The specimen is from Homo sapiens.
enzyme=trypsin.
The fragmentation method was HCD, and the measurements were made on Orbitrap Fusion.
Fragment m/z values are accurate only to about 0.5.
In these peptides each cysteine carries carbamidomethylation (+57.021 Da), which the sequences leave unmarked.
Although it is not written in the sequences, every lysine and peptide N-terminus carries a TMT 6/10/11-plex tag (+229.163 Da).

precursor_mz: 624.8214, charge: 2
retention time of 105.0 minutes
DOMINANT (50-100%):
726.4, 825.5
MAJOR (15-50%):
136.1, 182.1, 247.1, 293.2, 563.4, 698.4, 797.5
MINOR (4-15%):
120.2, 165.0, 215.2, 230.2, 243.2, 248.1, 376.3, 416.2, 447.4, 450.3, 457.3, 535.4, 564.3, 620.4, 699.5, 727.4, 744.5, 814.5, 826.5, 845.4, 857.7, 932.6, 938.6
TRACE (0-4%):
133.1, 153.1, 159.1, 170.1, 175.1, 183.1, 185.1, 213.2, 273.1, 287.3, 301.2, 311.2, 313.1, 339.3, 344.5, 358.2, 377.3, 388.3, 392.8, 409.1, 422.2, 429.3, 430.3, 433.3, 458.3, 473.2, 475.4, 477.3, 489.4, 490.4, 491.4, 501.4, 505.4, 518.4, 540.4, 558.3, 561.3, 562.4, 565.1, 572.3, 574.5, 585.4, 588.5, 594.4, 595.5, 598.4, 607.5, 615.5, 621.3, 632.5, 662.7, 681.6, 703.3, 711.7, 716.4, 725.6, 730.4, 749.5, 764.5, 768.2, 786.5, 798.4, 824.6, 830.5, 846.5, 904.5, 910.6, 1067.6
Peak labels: {"y1+": 182.1, "y2+": 311.2, "b1+": 287.3, "b2+": 416.2, "b3+": 563.4, "b4+": 726.4, "b5+": 825.5, "b6+": 938.6, "b7+": 1067.6, "y2-H2O+": 293.2, "a2+": 388.3, "a3+": 535.4, "a4+": 698.4, "a5+": 797.5, "immonium F": 120.2, "immonium Y": 136.1, "b3+ M+1": 564.3, "b4+ M+1": 727.4, "b5+ M+1": 826.5}
Rank 1: GEFYVIEY, 99%
Modified residues: only the fixed ones
Formula: C58[13C]4H86N9[15N]O17
Monoisotopic mass: 1247.6277 Da
Mass error: +0.4 ppm
Explained intensity: 59%
Bond coverage: 7 of 7
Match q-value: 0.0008
Measured neutral mass: 1247.628 Da
Peptide ends: one end was not made by the enzyme
Stretches of unproven order: none